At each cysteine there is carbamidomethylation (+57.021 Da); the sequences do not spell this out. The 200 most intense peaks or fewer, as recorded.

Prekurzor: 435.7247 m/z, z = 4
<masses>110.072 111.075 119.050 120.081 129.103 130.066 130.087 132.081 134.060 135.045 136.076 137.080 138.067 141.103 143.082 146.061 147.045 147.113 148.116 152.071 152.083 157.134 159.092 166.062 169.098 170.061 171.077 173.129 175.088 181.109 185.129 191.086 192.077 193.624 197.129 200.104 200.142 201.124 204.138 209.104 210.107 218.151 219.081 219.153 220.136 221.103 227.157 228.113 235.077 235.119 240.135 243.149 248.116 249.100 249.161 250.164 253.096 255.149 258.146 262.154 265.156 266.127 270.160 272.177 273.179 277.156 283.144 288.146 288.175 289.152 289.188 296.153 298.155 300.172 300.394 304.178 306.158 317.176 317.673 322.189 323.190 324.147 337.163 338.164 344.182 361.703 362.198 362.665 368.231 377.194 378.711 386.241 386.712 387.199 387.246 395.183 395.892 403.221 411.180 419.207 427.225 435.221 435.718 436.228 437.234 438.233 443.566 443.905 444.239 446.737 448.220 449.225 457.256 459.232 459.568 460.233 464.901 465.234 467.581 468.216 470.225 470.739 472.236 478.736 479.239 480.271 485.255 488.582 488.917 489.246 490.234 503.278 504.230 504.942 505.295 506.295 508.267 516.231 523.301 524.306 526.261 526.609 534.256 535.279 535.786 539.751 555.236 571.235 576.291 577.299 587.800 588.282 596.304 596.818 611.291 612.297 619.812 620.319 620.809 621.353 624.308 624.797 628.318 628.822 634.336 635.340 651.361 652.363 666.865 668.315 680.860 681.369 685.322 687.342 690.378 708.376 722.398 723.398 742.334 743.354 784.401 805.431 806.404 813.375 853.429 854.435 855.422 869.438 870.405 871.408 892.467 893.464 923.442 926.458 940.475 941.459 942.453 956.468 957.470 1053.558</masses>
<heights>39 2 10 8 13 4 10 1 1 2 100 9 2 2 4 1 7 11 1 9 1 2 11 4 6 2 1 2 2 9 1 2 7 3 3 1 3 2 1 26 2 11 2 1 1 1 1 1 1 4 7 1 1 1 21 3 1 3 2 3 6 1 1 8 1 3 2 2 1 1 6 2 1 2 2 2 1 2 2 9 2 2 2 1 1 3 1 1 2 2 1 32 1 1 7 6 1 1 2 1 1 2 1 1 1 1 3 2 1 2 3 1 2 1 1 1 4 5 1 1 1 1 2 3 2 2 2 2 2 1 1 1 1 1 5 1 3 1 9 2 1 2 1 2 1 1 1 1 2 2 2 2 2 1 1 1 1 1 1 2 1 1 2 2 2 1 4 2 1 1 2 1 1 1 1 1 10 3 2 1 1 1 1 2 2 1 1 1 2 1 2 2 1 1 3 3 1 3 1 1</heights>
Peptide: YLAHWLSM[+15.9949]AQHPAAK (confident)
Modified residues: oxidation on M8
Mass error: +4.8 ppm
Intensity explained: 70%
Cleavages seen: 13 of 14
Protein match: Phosphoenolpyruvate carboxykinase, cytosolic [GTP] (PCK1, P35558)
Interpreted peaks:
* 110.07 = immonium H
* 111.08 = immonium H isotope
* 129.10 = y1-H2O
* 130.09 = y1-NH3
* 136.08 = immonium Y
* 137.08 = immonium Y isotope
* 141.10 = int. PA-CO
* 143.08 = int. AA
* 147.11 = y1
* 148.12 = y1 isotope
* 157.13 = int. LA-CO
* 159.09 = immonium W
* 169.10 = int. PA
* 181.11 = int. AH-CO
* 185.13 = int. LA
* 191.09 = int. M[+15.9949]A-CO
* 193.62 = y4++
* 200.10 = int. AQ
* 200.14 = y2-H2O
* 201.12 = y2-NH3
* 209.10 = int. AH
* 210.11 = int. AH isotope
* 218.15 = y2
* 219.08 = int. M[+15.9949]A
* 219.15 = y2 isotope
* 235.08 = int. SM[+15.9949]
* 235.12 = int. HP
* 240.14 = int. PAA
* 249.16 = a2
* 250.16 = a2 isotope
* 262.15 = y5++
* 266.13 = int. QH
* 272.18 = int. WL-CO
* 273.18 = int. WL-CO isotope
* 277.16 = b2
* 289.19 = y3
* 296.15 = int. HW-CO
* 300.17 = int. WL
* 306.16 = int. HPA
* 317.67 = y6-NH3++
* 322.19 = int. LAH
* 323.19 = int. LAH isotope
* 324.15 = int. HW
* 337.16 = int. AQH
* 338.16 = int. AQH isotope
* 361.70 = y7++
* 368.23 = y4-H2O
* 377.19 = int. HPAA
* 386.24 = y4
* 387.25 = y4 isotope
* 395.18 = int. AHW
* 427.23 = b7-H2O++
* 437.23 = int. HWL
* 446.74 = y9-CH4SO++
* 457.26 = a4
* 464.90 = y12+++
* 465.23 = y12+++ isotope
* 470.23 = y9-NH3++
* 478.74 = y9++
* 479.24 = y9++ isotope
* 485.26 = b4
* 488.58 = y13+++
* 488.92 = y13+++ isotope
* 489.25 = y13+++ 2nd isotope
* 503.28 = y10-CH4SO++
* 508.27 = int. LAHW
* 523.30 = y5
* 524.31 = y5 isotope
* 535.28 = y10++
* 628.32 = y11++
* 628.82 = y11++ isotope
* 634.34 = y6-NH3
* 635.34 = y6-NH3 isotope
* 651.36 = y6
* 652.36 = y6 isotope
* 722.40 = y7
* 723.40 = y7 isotope
* 805.43 = y8-CH4SO
* 869.44 = y8
* 892.47 = y9-CH4SO
* 893.46 = y9-CH4SO isotope
* 956.47 = y9
* 957.47 = y9 isotope

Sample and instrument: Origin (species): Homo sapiens. The peptides come from proteins digested with trypsin. MS instrument: Q Exactive | fragmentation: HCD.